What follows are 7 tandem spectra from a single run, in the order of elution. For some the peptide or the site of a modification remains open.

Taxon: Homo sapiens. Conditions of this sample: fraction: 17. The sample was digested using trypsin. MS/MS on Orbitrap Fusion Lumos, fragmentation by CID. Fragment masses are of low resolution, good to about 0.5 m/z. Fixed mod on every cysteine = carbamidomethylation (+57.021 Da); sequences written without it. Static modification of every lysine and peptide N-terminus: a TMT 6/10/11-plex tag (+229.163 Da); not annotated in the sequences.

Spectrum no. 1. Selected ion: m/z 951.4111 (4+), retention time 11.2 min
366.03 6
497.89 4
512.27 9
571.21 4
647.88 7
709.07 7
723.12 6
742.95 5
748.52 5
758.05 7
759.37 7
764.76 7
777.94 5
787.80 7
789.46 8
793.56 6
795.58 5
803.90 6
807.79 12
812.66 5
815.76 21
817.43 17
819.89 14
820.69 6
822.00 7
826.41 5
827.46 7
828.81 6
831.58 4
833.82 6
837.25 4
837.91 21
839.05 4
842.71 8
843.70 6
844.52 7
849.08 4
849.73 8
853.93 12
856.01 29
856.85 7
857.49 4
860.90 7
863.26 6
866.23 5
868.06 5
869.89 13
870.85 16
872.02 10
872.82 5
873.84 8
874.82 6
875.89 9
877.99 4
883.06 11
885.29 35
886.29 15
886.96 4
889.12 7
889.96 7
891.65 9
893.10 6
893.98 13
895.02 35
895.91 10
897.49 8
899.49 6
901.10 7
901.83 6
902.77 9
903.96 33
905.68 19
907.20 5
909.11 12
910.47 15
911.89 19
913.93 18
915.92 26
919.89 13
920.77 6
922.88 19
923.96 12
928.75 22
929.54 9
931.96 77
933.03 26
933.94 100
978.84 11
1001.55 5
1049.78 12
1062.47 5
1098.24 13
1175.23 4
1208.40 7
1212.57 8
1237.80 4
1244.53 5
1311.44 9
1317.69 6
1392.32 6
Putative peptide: no reliable match
Precursor neutral mass: 3801.615 Da

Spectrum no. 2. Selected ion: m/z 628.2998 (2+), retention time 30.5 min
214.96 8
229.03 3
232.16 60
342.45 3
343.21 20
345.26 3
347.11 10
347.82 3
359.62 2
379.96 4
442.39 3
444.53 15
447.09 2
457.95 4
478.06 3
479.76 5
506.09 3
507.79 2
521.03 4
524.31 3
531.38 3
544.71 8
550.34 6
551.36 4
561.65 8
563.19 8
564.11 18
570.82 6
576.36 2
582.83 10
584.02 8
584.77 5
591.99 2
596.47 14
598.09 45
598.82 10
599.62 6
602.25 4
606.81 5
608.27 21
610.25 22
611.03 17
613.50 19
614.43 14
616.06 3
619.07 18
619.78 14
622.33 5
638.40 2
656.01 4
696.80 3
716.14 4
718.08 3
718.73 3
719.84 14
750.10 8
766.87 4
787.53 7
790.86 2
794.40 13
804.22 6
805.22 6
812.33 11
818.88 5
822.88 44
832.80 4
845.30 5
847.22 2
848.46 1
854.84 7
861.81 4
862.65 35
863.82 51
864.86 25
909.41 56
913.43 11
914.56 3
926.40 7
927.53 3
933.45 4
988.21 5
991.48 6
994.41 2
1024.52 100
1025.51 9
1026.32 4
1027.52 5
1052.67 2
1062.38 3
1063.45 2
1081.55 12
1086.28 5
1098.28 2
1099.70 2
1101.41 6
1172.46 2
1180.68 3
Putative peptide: LYCQDDGR [toss-up]
Precursor neutral mass: 1254.585 Da
Fragment annotation: y2 232.16, b1 343.21, y3 347.11, a3 638.40, b4 794.40, b5 909.41, y7 913.43, y7 13C 914.56, b6 1024.52, b6 13C 1025.51, b7 1081.55

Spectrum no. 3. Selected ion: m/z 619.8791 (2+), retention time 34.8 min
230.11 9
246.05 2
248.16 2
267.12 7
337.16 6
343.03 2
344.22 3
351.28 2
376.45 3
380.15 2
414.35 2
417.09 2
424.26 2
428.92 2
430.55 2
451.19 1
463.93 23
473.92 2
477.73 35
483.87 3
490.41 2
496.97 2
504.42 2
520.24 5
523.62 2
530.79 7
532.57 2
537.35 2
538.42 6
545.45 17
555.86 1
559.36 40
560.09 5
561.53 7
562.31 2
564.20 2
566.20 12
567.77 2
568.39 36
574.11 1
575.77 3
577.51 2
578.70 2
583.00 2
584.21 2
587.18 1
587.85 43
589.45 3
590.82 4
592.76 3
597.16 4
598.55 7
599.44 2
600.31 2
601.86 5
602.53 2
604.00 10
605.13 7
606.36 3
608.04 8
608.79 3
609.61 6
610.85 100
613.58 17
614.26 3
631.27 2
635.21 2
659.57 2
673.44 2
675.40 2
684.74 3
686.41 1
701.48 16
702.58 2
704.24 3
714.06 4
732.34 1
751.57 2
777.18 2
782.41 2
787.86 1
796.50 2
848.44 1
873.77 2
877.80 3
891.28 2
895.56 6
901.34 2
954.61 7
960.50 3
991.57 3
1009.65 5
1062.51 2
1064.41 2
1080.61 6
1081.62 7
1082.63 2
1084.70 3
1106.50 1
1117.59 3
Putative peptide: no peptide assigned
Precursor neutral mass: 1237.744 Da

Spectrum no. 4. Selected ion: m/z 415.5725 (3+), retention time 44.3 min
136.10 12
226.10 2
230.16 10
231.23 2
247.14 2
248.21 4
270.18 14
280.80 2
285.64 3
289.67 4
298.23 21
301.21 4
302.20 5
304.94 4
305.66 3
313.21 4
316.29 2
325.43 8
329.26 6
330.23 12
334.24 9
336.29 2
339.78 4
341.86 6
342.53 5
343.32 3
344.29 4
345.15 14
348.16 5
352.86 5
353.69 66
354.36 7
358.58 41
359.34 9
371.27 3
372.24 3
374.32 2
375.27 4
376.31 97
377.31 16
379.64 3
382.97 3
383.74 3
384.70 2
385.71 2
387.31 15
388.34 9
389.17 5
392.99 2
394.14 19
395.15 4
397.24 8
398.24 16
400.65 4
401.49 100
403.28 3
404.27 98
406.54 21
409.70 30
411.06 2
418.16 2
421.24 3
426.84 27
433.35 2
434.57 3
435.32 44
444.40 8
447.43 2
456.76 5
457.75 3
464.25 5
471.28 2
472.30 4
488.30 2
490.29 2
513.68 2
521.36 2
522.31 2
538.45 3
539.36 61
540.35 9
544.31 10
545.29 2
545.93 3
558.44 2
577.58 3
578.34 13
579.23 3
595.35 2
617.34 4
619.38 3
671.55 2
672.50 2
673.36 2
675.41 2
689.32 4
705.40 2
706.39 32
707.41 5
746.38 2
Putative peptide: YFSGQGK [long shot]
Precursor neutral mass: 1243.696 Da
Fragment annotation: Imm-Y 136.10, y5++ 353.69, y1 376.31, y1 13C 377.31, b5++ 406.54, prec-H2O+++ 409.70, y6++ 426.84, b6++ 435.32, y3-NH3 544.31, y3-NH3 13C 545.29

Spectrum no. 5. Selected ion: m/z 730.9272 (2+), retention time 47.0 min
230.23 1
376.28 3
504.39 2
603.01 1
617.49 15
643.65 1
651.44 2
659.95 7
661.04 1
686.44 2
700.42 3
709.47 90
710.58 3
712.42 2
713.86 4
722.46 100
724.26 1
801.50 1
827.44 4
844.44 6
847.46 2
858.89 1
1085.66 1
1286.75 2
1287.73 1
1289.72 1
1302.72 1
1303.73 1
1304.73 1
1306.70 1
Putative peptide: TQSSGPGLQK [long shot] or EREAELGAK [long shot]
Precursor neutral mass: 1459.840 Da
Fragment annotation (best match): y1 376.28, y2 504.39, y3 617.49, b7-NH3 827.44, b7 844.44, b9 1085.66

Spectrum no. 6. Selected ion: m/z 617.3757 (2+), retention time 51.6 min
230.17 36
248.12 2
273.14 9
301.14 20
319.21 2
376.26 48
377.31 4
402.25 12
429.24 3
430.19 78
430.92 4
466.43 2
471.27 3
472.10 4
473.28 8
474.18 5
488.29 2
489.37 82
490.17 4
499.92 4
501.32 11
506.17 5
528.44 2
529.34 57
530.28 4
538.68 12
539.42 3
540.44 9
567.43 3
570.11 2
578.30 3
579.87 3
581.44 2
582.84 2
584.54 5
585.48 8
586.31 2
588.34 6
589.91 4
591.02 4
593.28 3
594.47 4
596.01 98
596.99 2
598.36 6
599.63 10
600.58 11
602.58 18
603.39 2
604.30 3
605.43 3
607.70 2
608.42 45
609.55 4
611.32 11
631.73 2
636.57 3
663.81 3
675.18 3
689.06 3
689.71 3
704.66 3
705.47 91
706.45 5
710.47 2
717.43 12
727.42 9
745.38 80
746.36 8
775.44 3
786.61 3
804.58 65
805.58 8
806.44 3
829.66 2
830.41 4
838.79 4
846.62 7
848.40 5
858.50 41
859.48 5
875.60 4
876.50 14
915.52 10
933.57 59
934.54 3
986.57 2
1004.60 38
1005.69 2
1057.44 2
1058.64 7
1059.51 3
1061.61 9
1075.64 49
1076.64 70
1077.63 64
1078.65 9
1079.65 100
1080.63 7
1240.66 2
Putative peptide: AEVSELK [toss-up]
Precursor neutral mass: 1232.737 Da
Fragment annotation: a1 273.14, b1 301.14, y1 376.26, y1 13C 377.31, a2 402.25, b2 430.19, y2 489.37, a3 501.32, b3 529.34, b3 13C 530.28, a4 588.34, b4-H2O 598.36, prec-H2O++ 608.42, y4 705.47, y4 13C 706.45, a5 717.43, b5-H2O 727.42, b5 745.38, b5 13C 746.36, y5 804.58, y5 13C 805.58, b6 858.50, b6 13C 859.48, y6-H2O 915.52, y6 933.57, y6 13C 934.54

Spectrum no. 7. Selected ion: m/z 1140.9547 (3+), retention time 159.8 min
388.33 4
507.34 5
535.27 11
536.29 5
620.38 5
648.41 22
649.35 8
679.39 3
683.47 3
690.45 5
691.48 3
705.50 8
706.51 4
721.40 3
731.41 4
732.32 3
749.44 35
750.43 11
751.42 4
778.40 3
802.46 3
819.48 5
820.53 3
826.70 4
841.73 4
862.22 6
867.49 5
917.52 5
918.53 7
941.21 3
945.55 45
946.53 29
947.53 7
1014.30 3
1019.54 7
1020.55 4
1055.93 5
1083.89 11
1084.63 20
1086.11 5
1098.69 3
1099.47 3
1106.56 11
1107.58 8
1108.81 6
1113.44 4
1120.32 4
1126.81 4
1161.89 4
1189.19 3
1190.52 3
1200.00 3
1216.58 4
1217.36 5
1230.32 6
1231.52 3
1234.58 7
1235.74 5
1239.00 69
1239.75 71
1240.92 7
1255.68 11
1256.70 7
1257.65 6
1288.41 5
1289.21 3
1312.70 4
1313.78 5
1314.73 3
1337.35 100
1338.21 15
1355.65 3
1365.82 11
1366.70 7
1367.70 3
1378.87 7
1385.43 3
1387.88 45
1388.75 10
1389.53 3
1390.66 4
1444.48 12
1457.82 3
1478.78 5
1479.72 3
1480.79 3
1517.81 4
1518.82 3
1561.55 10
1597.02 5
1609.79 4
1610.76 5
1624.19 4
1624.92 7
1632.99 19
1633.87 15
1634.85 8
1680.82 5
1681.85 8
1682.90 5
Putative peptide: ASFITPVPGGVGPMTVAMLMQSTVESAKR [near certain]
Calculated monoisotopic mass: 3419.8385 Da | Mass error: +1.1 ppm | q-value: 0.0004 | Taxon: Homo sapiens | Precursor neutral mass: 3419.842 Da | Order not shown by the fragments: A1-S2, P6-V7, P8-V11, P13-V16, M20-Q21, S22-T23, S26-R29
Fragment annotation: b2 388.33, a3 507.34, b3 535.27, b3 13C 536.29, b4 648.41, b4 13C 649.35, y4 690.45, y4 13C 691.48, b5-H2O 731.41, b5 749.44, b5 13C 750.43, y5-NH3 802.46, y5 819.48, y5 13C 820.53, y6 918.53, b7 945.55, b7 13C 946.53, y18++ 1083.89, y8 1106.56, y8 13C 1107.58, y22++ 1239.00, b11 1255.68, b11 13C 1256.70, b12 1312.70, y10 1365.82, y10 13C 1366.70, y11 1478.78, y11 13C 1479.72, y12 1609.79, y13 1680.82